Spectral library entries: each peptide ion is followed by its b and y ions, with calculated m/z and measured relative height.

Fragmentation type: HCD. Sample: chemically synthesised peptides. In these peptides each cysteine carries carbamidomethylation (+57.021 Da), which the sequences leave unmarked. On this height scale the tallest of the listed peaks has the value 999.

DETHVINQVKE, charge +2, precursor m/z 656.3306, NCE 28
<148.060, 60> "y1"
<245.077, 160> "b2"
<276.155, 999> "y2"
<346.124, 40> "b3"
<375.224, 150> "y3"
<405.193, 80> "b7++"
<469.222, 190> "b8++"
<483.183, 490> "b4"
<483.772, 400> "y8++"
<503.282, 50> "y4"
<518.757, 30> "b9++"
<534.296, 430> "y9++"
<582.252, 589> "b5"
<582.804, 70> "b10++"
<598.817, 140> "y10++"
<617.325, 240> "y5"
<695.336, 340> "b6"
<730.409, 410> "y6"
<809.379, 210> "b7"
<829.478, 290> "y7"
<937.437, 539> "b8"
<966.537, 110> "y8"
<1036.506, 669> "b9"
<1067.584, 40> "y9"

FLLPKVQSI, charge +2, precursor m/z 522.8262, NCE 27
<132.102, 30> "y1"
<219.134, 80> "y2"
<261.160, 789> "b2"
<336.208, 60> "y6++"
<347.193, 20> "y3"
<374.244, 90> "b3"
<392.750, 120> "y7++"
<446.261, 10> "y4"
<574.356, 40> "y5"
<671.409, 999> "y6"
<698.460, 10> "b6"
<784.493, 519> "y7"
<826.519, 50> "b7"
<897.577, 40> "y8"
<913.551, 30> "b8"

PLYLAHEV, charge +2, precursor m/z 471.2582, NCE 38
<118.086, 250> "y1"
<211.144, 669> "b2"
<228.116, 70> "y4++"
<247.129, 30> "y2"
<348.197, 60> "b6++"
<374.207, 320> "b3"
<384.188, 999> "y3"
<455.225, 300> "y4"
<487.292, 110> "b4"
<558.329, 140> "b5"
<568.309, 130> "y5"
<731.372, 210> "y6"
<844.456, 50> "y7"

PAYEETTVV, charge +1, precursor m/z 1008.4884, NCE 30
<169.097, 539> "b2"
<332.160, 669> "b3"
<461.203, 949> "b4"
<590.246, 999> "b5"
<691.293, 360> "b6"
<792.341, 260> "b7"
<891.409, 90> "b8"

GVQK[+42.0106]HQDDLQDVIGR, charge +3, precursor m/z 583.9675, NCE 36
<157.097, 170> "b2"
<175.119, 210> "y1"
<228.134, 20> "b4++"
<232.140, 270> "y2"
<285.156, 50> "b3"
<345.224, 480> "y3"
<444.293, 679> "y4"
<455.261, 50> "b4"
<475.720, 50> "b8++"
<559.320, 999> "y5"
<592.320, 80> "b5"
<648.321, 140> "y11++"
<687.378, 549> "y6"
<720.379, 60> "b6"
<788.392, 100> "b14++"
<800.462, 160> "y7"
<835.406, 60> "b7"
<915.489, 110> "y8"
<950.433, 410> "b8"
<1030.516, 110> "y9"
<1063.517, 120> "b9"
<1158.575, 130> "y10"
<1295.634, 50> "y11"

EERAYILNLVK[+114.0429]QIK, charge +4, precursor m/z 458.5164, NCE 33
<147.113, 210> "y1"
<260.197, 100> "y2"
<315.700, 20> "y4++"
<325.151, 20> "b5++"
<365.235, 70> "y5++"
<381.693, 20> "b6++"
<388.255, 160> "y3"
<415.194, 150> "b3"
<421.777, 100> "y6++"
<438.235, 30> "b7++"
<478.798, 50> "y7++"
<486.231, 80> "b4"
<495.256, 40> "b8++"
<535.340, 60> "y8++"
<551.798, 20> "b9++"
<630.393, 999> "y4"
<649.294, 400> "b5"
<729.462, 519> "y5"
<762.378, 400> "b6"
<842.546, 210> "y6"
<875.462, 150> "b7"
<956.589, 140> "y7"
<989.505, 210> "b8"
<1069.673, 20> "y8"
<1102.589, 10> "b9"
<1201.658, 10> "b10"

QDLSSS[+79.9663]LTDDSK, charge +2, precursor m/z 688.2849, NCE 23
<147.113, 210> "y1"
<234.145, 599> "y2"
<244.093, 629> "b2"
<349.172, 150> "y3"
<357.177, 529> "b3"
<444.209, 240> "b4"
<464.199, 480> "y4"
<510.200, 360> "y9++"
<565.246, 719> "y5"
<566.742, 210> "y10++"
<678.330, 320> "y6"
<845.329, 559> "y7"
<932.361, 480> "y8"
<1019.393, 999> "y9"
<1132.477, 509> "y10"
<1142.425, 220> "b10"

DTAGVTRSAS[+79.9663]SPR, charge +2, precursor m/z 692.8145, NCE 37
<175.119, 999> "y1"
<217.082, 669> "b2"
<272.172, 589> "y2"
<288.119, 200> "b3"
<345.140, 969> "b4"
<359.204, 519> "y3"
<444.209, 230> "b5"
<701.358, 450> "b7"

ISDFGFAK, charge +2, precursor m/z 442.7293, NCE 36
<147.113, 490> "y1"
<201.123, 240> "b2"
<218.150, 999> "y2"
<316.150, 20> "b3"
<365.218, 410> "y3"
<422.240, 589> "y4"
<569.308, 709> "y5"
<667.309, 20> "b6"
<684.335, 230> "y6"
<771.367, 599> "y7"